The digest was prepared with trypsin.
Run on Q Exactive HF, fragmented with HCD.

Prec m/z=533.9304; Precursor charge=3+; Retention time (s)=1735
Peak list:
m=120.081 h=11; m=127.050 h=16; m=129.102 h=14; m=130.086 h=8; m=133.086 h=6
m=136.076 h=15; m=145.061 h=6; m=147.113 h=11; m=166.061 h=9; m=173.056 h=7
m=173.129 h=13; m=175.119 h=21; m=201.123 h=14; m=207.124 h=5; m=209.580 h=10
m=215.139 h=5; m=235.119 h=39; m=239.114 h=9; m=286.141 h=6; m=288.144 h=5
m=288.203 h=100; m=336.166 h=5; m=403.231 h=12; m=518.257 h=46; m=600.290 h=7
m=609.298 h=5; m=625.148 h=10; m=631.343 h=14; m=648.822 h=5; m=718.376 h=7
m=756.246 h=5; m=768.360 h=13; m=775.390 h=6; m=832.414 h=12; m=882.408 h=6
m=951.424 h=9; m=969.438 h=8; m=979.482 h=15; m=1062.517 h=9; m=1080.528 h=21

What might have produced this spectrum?
* GDLPHTFGGSLDDIR, 99%

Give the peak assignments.
mz,ion
288.20,y2
518.26,y4
235.12,int PH
175.12,y1
1080.53,y10
979.48,y9
201.12,int SL
631.34,y5
768.36,b7
173.13,int SL-CO
832.41,y8
403.23,y3
120.08,Imm-F
951.42,b10-H2O
239.11,int HT
1062.52,y10-H2O
969.44,b10
600.29,y11-H2O++
173.06,b2
718.38,y6
286.14,b3
145.06,a2
882.41,b9
775.39,y7
207.12,int PH-CO
609.30,y11++
648.82,y12-H2O++
336.17,int PHT

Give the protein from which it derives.
Fibrinogen alpha chain (A0A452RFM8, Ursus americanus), residues 692 to 706 (shared; other genes: 2).

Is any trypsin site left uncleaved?
No.

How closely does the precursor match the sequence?
Calculation gives m/z 533.9302, hence an error of +0.3 ppm.

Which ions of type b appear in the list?
b2, b3, b7, b9 and b10.